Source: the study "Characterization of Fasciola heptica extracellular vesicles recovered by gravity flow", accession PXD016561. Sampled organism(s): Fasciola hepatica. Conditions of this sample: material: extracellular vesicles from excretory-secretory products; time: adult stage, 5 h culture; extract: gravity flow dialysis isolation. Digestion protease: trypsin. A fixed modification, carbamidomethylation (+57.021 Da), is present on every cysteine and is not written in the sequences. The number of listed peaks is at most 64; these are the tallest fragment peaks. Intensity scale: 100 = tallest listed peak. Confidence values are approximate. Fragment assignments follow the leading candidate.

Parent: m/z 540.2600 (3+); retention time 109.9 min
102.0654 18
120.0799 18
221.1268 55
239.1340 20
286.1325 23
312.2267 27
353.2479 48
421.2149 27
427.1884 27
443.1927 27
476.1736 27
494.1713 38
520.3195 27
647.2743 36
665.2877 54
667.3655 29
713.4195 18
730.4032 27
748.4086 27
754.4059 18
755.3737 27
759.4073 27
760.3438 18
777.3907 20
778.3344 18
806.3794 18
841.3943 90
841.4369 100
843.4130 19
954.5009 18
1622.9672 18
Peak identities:
  520.3195 y4
  421.2149 y7++
  954.5009 y8
  665.2877 b6
  647.2743 b6-H2O
  760.3438 b7-H2O
  221.1268 a2
  120.0799 immonium F
Candidate: TFSAEEISSM(+15.99)ILM(+15.99)K
Est. probability: 0.60